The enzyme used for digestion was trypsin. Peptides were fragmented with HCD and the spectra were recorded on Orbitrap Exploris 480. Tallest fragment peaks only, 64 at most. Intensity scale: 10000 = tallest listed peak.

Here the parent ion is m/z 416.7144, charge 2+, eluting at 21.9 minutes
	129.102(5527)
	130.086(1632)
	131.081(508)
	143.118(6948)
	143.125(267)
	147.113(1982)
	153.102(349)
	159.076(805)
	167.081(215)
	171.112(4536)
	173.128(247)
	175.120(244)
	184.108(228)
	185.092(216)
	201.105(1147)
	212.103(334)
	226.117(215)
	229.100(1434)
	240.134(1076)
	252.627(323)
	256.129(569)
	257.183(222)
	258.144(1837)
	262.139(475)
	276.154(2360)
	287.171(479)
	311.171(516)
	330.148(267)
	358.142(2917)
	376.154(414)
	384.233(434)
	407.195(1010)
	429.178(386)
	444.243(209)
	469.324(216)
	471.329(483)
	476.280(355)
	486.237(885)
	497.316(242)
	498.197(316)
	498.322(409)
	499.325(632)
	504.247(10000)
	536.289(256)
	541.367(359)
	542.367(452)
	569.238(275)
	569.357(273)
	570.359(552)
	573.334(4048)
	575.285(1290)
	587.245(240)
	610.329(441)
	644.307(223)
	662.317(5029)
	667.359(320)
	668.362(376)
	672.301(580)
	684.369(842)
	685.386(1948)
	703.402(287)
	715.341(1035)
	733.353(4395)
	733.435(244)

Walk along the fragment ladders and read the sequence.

Precursor: m/z 416.7144; charge: 2+; neutral mass: 831.414 Da.

Reading the y ions from the C-terminus, with water plus a proton (19.018) as the start:
y1 147.113: +128.095 = K
y2 276.154: +129.041 = E
y3 407.195: +131.041 = M
y4 504.247: +97.052 = P
y5 575.285: +71.038 = A
y6 662.317: +87.032 = S
y7 733.353: +71.036 = A
The last y ion falls 99.07 short of MH+, which corresponds to V

The b-ion series, read from the N-terminus, with a start of 1.007 (one proton):
b2 171.112: +170.105 = a gap, perhaps A + V, or G + L/I
b3 258.144: +87.032 = S

The matched peptide is VASAPMEK, calculated mass 831.416 Da.

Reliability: high, 99%
Assigned peaks: y1-H2O 129.102, y1-NH3 130.086, internal AS-CO 131.081, a2 143.118, y1 147.113, b2-H2O 153.102, internal AS 159.076, b2 171.112, internal PM-CO 201.105, internal PM 229.100, b3-H2O 240.134, y4²⁺ 252.627, internal SAP 256.129, b3 258.144, y2 276.154, b4-H2O 311.171, internal PME 358.142, y3 407.195, internal APME 429.178, y4-H2O 486.237, y4 504.247, y5 575.285, y6-H2O 644.307, y6 662.317, y7-H2O 715.341, y7 733.353